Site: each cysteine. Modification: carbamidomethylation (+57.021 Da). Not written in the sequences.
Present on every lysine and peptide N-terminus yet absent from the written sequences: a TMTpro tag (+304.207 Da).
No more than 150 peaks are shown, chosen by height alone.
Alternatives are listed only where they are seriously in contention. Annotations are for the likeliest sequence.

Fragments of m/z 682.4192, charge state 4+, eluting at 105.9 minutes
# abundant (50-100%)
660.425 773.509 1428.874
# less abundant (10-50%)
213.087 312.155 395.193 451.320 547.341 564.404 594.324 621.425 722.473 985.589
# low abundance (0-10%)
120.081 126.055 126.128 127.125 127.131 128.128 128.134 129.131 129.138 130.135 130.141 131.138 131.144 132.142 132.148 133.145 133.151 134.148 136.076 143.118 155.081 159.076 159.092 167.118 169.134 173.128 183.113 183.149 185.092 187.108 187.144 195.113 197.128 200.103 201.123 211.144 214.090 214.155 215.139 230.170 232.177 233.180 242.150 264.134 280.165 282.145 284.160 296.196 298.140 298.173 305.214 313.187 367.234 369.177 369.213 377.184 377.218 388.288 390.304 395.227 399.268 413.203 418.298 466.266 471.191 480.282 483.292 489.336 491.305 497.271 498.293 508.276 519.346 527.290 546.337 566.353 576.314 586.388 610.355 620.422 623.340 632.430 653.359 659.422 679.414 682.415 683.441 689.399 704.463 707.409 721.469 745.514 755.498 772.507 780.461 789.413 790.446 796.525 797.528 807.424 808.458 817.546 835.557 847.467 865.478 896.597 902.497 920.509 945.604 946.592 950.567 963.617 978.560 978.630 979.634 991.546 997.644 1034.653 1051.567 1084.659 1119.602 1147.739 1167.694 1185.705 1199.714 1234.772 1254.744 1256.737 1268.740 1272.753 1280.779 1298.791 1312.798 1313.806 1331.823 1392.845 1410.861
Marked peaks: y1 451.320, y2 564.404, y3 621.425, y4 722.473, y5 835.557, y6 963.617, y7 1034.653, y8 1147.739, y9 1234.772, y10 1331.823, y11 1428.874, b1 418.298, b2 547.341, b3 660.425, b4 773.509, b6 985.589, b7 1084.659, b8 1185.705, b9 1298.791, y4-H2O 704.463, y5-H2O 817.546, y6-H2O 945.604, y6-NH3 946.592, y11-H2O 1410.861, b4-H2O 755.498, b8-H2O 1167.694, b9-H2O 1280.779, a1 390.304, a2 519.346, a3 632.430, a4 745.514, precursor^4 682.415, TG internal 159.076, PP-CO internal 167.118, VT-CO internal 173.128, VT-H2O internal 183.113, IP-CO internal 183.149, PS internal 185.092, TI-CO internal 187.144, PP internal 195.113, TI-H2O internal 197.128, AQ internal 200.103, VT internal 201.123, IP internal 211.144, PD internal 213.087, QL-CO internal 214.155, TI internal 215.139, QL internal 242.150, PPS-H2O internal 264.134, PPS internal 282.145, PDV internal 312.155, IAQ internal 313.187, PSIA internal 369.213, IPPS internal 395.227, PDVT internal 413.203, PPSIA internal 466.266, PSIAQ internal 497.271, PPSIAQ internal 594.324, PSIAQL internal 610.355, PDVTIP internal 623.340, tag ion 305.214, reporter 126.128, reporter 127.125, reporter 127.131, reporter 128.128, reporter 128.134, reporter 129.131, reporter 129.138, reporter 130.135, reporter 130.141, reporter 131.138, reporter 131.144, reporter 132.142, reporter 132.148, reporter 133.145, reporter 133.151, reporter 134.148, PD internal+i 214.090
Ranked matches:
- LELIPDVTIPPSIAQLTGLK (high, 99%)
Mods: only the fixed ones; Molecular formula: C114[13C]14H218N24[15N]4O35; Monoisotopic mass: 2725.6490 Da; Precursor error: -0.5 ppm; Explained intensity: 78%; Bond coverage: 18 of 19; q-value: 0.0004; Measured neutral mass: 2725.648 Da; Order taken from the database: P5-D6

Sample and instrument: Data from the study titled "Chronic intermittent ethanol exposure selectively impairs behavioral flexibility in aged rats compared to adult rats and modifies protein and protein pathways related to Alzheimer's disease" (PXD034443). The sample comes from Rattus norvegicus. Recorded for this sample: material: hippocampus; time: young adult (8 weeks old at start); tmt mix: ethanol gavage and water gavage rats; fraction: 18. The enzyme used for digestion was trypsin. Measured on Q Exactive HF.